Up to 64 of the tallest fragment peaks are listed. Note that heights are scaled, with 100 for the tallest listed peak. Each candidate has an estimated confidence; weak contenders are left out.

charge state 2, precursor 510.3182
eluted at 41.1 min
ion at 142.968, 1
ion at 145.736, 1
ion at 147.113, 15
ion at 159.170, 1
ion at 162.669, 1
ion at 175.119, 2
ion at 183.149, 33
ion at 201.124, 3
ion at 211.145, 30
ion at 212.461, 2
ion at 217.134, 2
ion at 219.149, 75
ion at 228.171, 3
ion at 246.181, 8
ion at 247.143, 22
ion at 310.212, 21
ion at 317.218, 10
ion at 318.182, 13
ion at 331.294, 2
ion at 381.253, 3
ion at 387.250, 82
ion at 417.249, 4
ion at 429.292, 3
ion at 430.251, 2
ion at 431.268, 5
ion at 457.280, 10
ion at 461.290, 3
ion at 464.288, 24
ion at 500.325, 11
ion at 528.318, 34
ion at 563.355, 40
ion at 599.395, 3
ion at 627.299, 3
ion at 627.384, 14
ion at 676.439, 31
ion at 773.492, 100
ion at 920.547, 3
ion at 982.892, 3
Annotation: 147.113 y1, 317.218 y3, 464.288 y4, 563.355 y5, 676.439 y6, 457.280 b4, 318.182 int(FIG), 417.249 int(VFIG)
Hits:
1) TNKIVFIGK 98%
Modifications: none
Chemical formula: C48H82N12O12
Residues whose order the peaks leave open: T1-K3, I7-G8

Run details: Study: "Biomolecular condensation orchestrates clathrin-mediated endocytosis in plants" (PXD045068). Species of origin: Arabidopsis thaliana. Experimental condition: strain: PSB-D; material: cell suspension culture. The sample was digested using trypsin. Measurements were performed with Q Exactive as the instrument.